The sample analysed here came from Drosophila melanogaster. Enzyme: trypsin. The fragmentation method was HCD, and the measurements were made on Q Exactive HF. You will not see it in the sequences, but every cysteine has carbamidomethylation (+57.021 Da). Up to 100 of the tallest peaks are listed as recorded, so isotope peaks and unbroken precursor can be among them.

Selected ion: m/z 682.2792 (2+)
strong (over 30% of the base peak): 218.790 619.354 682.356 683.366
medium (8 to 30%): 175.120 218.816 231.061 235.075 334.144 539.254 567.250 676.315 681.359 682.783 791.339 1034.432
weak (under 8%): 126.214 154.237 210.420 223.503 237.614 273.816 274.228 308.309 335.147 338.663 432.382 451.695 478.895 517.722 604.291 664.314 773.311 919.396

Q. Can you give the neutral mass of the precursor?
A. M = (m/z − 1.00728) × 2 = 1362.544 Da.

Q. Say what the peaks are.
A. {"175.120": "y1 +R", "539.254": "y4 +SYN", "676.315": "y5 +H", "338.663": "y5++", "791.339": "y6 +D", "919.396": "y7 +Q", "1034.432": "y8 +D", "517.722": "y8++", "567.250": "y9++ +V", "231.061": "b2 +DD", "451.695": "y7-NH3++"}

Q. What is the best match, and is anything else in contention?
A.
#1 DDVDQDHSYNR	secure, 99%

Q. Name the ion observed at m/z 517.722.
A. The ion at m/z 517.722 is y8++, corresponding to the last 8 residues (DQDHSYNR), charge 2+.

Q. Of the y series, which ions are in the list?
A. y1, y4, y5, y6, y7, y8 and y9.

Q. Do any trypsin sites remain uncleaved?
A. No missed cleavages.

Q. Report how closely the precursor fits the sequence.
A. A theoretical m/z of 682.2791 puts the error at +0.2 ppm.